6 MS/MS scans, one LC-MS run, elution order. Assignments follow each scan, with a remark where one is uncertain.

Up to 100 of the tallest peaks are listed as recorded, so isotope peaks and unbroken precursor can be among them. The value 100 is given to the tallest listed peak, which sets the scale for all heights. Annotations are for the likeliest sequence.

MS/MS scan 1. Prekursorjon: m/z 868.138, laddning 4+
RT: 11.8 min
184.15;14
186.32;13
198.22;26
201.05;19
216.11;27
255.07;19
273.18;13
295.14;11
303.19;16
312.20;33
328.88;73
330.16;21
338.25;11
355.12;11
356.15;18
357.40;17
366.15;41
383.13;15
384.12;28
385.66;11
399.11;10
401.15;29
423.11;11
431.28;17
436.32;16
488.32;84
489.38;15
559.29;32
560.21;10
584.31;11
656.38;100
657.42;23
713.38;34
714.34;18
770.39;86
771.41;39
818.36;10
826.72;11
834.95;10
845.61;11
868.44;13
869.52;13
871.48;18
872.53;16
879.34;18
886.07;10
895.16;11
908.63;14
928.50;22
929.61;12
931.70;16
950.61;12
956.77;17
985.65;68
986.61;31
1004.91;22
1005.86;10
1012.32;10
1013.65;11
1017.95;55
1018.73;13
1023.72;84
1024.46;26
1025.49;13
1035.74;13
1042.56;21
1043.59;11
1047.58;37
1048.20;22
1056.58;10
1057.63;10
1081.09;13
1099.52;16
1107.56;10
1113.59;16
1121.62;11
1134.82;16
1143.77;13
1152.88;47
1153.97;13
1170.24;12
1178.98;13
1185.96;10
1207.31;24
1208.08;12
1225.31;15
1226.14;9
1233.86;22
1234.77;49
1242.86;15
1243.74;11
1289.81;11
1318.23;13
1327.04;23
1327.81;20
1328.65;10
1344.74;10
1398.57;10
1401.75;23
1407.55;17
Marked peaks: y3 +AGR = 303.19 | y4 +Q = 431.28 | y4^2 = 216.11 | y5 +G = 488.32 | y6 +A = 559.29 | y7 +P = 656.38 | y7^2 = 328.88 | y8 +G = 713.38 | y9 +G = 770.39 | y10 +T = 871.48 | y11 +G = 928.50 | y13 +AG = 1056.58 | y14 +G = 1113.59 | y17 +SGS = 1344.74 | y18 +G = 1401.75 | y21^2 +HHL = 895.16 | y26^2 = 1152.88 | y36^3 = 1047.58 | b4 = 330.16 | b5 +A = 401.15 | b26^2 = 1178.98 | b27^2 +G = 1207.31 | b4-H2O = 312.20 | b5-NH3 = 384.12 | b8-H2O = 584.31 | y12 or y33^3 = 985.65 | b17-NH3 or b33^2 = 1407.55 | y5 iso1 = 489.38 | y6 iso1 = 560.21 | y7 iso1 = 657.42 | y8 iso1 = 714.34 | y9 iso1 = 771.41 | y11 iso1 = 929.61
Candidate: GGSQAGGSGSAGQYGSDQQHHLGSGSGAGGTGGPAGQAGR picked at isotope +1 0.35 or GGSQAGGSGSAGQYGSDQ(deam)QHHLGSGSGAGGTGGPAGQAGR 0.25 or GGSQAGGSGSAGQYGSDQQ(deam)HHLGSGSGAGGTGGPAGQAGR 0.20
Observed mass: 3468.523 Da (M+1 peak)

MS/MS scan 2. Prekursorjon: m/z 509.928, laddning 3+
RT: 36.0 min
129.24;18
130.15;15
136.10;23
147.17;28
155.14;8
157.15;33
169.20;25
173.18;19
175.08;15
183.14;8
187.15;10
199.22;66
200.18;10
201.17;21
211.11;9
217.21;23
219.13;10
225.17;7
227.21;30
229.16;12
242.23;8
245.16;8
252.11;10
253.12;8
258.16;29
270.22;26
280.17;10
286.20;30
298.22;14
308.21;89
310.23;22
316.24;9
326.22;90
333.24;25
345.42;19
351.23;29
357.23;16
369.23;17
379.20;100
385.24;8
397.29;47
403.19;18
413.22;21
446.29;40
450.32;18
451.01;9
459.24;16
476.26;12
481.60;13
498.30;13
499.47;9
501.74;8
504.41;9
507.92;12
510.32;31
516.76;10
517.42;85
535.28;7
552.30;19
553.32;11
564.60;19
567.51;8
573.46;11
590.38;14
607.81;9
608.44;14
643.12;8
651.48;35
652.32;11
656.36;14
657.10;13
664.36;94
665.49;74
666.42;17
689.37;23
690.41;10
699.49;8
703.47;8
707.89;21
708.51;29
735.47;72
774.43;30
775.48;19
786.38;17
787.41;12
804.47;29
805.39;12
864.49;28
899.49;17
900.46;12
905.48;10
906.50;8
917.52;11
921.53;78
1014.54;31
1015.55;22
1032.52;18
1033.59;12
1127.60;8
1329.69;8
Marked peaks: no assignments
Candidate: unknown
Observed mass: 1526.762 Da

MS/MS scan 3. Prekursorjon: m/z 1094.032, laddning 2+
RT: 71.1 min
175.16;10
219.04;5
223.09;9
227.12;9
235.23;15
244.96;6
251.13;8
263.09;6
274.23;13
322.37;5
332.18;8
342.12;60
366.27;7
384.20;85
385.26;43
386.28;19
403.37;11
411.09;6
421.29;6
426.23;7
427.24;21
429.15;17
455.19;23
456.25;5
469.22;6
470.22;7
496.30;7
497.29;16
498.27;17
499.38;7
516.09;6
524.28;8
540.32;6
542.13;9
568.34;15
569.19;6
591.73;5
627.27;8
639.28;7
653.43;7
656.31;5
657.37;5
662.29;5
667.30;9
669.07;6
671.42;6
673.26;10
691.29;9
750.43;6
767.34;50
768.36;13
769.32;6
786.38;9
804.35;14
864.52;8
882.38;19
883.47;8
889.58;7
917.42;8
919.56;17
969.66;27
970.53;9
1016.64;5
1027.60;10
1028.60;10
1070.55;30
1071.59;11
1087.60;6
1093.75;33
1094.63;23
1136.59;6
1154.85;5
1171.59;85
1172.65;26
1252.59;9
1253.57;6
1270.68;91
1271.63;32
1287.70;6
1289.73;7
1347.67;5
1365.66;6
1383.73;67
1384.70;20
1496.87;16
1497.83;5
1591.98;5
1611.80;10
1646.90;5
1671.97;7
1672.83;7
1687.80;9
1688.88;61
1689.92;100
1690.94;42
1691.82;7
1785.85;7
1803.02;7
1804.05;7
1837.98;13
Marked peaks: y1 +R = 175.16 | y2 +V = 274.23 | y3 +E = 403.37 | y5 +HI = 653.43 | y6 +N = 767.34 | y7 +N(deam) = 882.38 | y8 +S = 969.66 | y9 +T = 1070.55 | y10 +T = 1171.59 | y11 +V = 1270.68 | y12 +I = 1383.73 | y13 +I = 1496.87 | y14 +D = 1611.80 | y16 +PE = 1837.98 | y16^2 = 919.56 | b2 +DF = 263.09 | b6 = 691.29 | b7 +I = 804.35 | b8 +I = 917.42 | b9 +V = 1016.64 | y4-H2O = 498.27 | y6-NH3 = 750.43 | y7-H2O = 864.52 | y11-H2O = 1252.59 | y12-H2O = 1365.66 | y18-H2O^2 = 1027.60 | b2-H2O = 244.96 | b3-H2O = 332.18 | b4-H2O = 429.15 | b6-H2O = 673.26 | b7-H2O = 786.38 | b12-H2O = 1287.70 | a2 = 235.23 | a8 = 889.58 | y6 iso1 = 768.36 | y7 iso1 = 883.47 | y8 iso1 = 970.53 | y9 iso1 = 1071.59 | y10 iso1 = 1172.65 | y11 iso1 = 1271.63 | y12 iso1 = 1384.70 | y13 iso1 = 1497.83
Candidate: DFSPEDIIVTTSN(deam)NHIEVR 0.80 or DFSPEDIIVTTSNN(deam)HIEVR 0.20
The peaks do not settle the modification site.
Observed mass: 2186.049 Da

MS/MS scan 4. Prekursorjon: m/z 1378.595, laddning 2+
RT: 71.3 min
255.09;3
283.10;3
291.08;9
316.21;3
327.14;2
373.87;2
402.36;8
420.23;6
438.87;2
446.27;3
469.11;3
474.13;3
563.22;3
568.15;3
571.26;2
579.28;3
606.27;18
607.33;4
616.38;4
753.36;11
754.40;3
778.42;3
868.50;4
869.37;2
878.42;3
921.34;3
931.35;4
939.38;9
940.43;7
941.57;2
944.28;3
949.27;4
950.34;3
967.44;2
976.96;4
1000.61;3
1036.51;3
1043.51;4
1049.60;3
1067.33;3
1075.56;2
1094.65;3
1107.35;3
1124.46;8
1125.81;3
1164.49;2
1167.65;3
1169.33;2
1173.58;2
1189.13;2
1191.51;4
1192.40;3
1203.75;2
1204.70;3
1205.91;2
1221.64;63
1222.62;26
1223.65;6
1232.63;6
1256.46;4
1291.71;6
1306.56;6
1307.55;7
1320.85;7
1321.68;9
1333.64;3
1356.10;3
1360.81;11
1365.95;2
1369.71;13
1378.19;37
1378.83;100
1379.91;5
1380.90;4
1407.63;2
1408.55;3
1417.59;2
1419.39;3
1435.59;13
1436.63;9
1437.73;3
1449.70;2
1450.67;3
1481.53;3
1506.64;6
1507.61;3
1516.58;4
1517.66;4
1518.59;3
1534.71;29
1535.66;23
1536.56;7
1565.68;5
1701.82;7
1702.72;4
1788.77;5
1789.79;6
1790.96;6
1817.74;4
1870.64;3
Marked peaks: y3 +GSK = 291.08 | y4 +E = 420.23 | y5 +W = 606.27 | y6 +F = 753.36 | y9 +GQW = 1124.46 | y10 +P = 1221.64 | y12 +EV = 1449.70 | y14 +HD = 1701.82 | y15 +S = 1788.77 | b6 = 579.28 | b8 +C(cam)E = 868.50 | b9 +V = 967.44 | b11 +SH = 1191.51 | b12 +D = 1306.56 | b13 +E = 1435.59 | b14 +V = 1534.71 | y4-H2O = 402.36 | y8-H2O = 1049.60 | y10-NH3 = 1204.70 | b4-H2O = 327.14 | b5-H2O = 474.13 | b9-H2O = 949.27 | b10-H2O = 1036.51 | b11-H2O = 1173.58 | b13-H2O = 1417.59 | b14-H2O = 1516.58 | a14 = 1506.64 | y7 or a9 = 939.38 | y5 iso1 = 607.33 | y6 iso1 = 754.40 | b8 iso1 = 869.37 | b9-H2O iso1 = 950.34 | b11 iso1 = 1192.40 | y10 iso1 = 1222.62 | b13 iso1 = 1436.63 | y12 iso1 = 1450.67 | b14 iso1 = 1535.66 | y14 iso1 = 1702.72 | y15 iso1 = 1789.79
Candidate: DGATFSC(cam)EVSHDEVPGQWFWEGSK picked at isotope +1 0.99
Modified residues: carbamidomethylation on C7 | Formula: C122H167N31O41S | Calculated monoisotopic mass: 2754.1656 Da | Backbone bonds with an ion: 13 of 23 | Observed mass: 2755.175 Da (M+1 peak)

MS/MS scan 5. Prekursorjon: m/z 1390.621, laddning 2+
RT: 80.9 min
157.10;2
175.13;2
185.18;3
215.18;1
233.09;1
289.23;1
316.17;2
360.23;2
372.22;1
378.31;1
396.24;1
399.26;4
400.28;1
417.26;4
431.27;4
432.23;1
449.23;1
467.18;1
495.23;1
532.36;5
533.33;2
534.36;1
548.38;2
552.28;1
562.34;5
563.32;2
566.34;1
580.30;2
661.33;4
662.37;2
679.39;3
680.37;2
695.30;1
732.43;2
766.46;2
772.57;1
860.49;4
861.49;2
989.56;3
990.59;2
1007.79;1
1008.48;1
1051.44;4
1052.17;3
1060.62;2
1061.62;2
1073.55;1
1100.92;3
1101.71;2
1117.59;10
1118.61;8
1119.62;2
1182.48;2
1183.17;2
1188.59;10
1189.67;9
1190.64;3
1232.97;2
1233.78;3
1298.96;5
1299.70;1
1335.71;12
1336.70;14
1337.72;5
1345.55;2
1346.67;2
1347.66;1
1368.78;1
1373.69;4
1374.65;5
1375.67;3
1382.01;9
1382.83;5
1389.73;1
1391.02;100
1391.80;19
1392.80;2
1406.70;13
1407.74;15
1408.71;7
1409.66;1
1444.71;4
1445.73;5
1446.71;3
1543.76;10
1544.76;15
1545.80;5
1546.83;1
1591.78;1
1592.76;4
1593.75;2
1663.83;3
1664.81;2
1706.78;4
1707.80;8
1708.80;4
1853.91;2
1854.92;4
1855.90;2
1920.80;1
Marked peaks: y1 +R = 175.13 | y2 +N = 289.23 | y3 +A = 360.23 | y4 +A = 431.27 | y5 +T = 532.36 | y7 +AE = 732.43 | y8 +Q(deam) = 861.49 | y11 +GAE = 1118.61 | y12 +A = 1189.67 | y13 +F = 1336.70 | y14 +A = 1407.74 | y15 +H = 1544.76 | y16 +Y = 1707.80 | y17 +F = 1854.92 | y23^2 = 1298.96 | b2 +AI = 185.18 | b3 +M = 316.17 | b4 +T = 417.26 | b5 +Y = 580.30 | b6 +V = 679.39 | b7 +S = 766.46 | b9 +C(cam)F = 1073.55 | b11 +YH = 1373.69 | b12 +A = 1444.71 | b13 +F = 1591.78 | b15^2 +AG = 860.49 | b19^2 = 1060.62 | y14-H2O^2 = 695.30 | b4-H2O = 399.26 | b5-H2O = 562.34 | a5 = 552.28 | precursor-H2O^2 = 1382.01 | y4 iso1 = 432.23 | y5 iso1 = 533.33 | y11 iso1 = 1119.62 | y12 iso1 = 1190.64 | y13 iso1 = 1337.72 | y14 iso1 = 1408.71 | y15 iso1 = 1545.80 | y16 iso1 = 1708.80 | y17 iso1 = 1855.90
Candidate: AIMTYVSC(cam)FYHAFAGAEQ(deam)AETAANR 0.60
Observed mass: 2779.227 Da

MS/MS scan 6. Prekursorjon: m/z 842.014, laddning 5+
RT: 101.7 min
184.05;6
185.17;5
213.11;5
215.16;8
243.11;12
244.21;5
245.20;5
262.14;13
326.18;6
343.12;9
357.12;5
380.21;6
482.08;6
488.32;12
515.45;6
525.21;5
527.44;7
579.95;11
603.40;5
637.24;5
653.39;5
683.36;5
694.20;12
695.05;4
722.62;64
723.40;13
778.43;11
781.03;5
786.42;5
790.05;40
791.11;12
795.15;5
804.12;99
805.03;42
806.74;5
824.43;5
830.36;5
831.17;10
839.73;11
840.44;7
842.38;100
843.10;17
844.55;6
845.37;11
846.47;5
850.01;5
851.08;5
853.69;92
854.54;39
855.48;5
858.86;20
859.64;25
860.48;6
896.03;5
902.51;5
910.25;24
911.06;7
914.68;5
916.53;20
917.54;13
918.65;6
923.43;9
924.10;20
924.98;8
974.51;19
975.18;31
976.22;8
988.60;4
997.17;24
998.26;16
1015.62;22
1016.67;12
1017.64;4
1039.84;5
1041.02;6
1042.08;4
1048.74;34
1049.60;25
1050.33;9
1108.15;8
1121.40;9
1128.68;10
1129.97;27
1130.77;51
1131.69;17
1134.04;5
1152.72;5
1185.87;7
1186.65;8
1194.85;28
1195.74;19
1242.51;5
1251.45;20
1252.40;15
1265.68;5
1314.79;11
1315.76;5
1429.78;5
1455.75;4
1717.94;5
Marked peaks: y2 +DK = 262.14 | y4 +LI = 488.32 | y5 +D = 603.40 | y7 +NK = 845.37 | y8 +A = 916.53 | y9 +V = 1015.62 | y10 +I = 1128.68 | y11 +W = 1314.79 | y12 +D = 1429.78 | y15^2 +GTE = 858.86 | y16^2 +E = 923.43 | y17^2 +F = 997.17 | y18^2 +C = 1048.74 | y19^2 +Y = 1129.97 | y20^2 +E = 1194.85 | y21^2 +L = 1251.45 | b2 +WR = 343.12 | b7 = 902.51 | b11^2 = 579.95 | b13^2 +LD = 694.20 | b14^2 +G = 722.62 | b15^2 +Y = 804.12 | b16^2 +V = 853.69 | b17^2 +L = 910.25 | b18^2 +E = 974.51 | b2-NH3 = 326.18 | y7 iso1 = 846.47 | y8 iso1 = 917.54 | y9 iso1 = 1016.67 | y11 iso1 = 1315.76
Candidate: WRPPDHIGAAGLDGYVLEYCFEGTEDWIVANKDLIDK 0.99
Modified residues: none | Formula: C192H281N47O58S | Calculated monoisotopic mass: 4205.0204 Da | Backbone bonds with an ion: 22 of 36 | Observed mass: 4205.034 Da

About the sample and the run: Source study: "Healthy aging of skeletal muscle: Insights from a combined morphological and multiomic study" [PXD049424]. The biological material was derived from Homo sapiens. Sample conditions: material: skeletal muscle biopsy; clinical group: healthy (no neuromuscular disorder); extract: whole tissue protein lysate, tryptic digest. Enzymatic digestion was performed using trypsin. Acquired on Orbitrap Fusion Lumos with HCD. The fragment scans are low resolution (about ±0.5 m/z).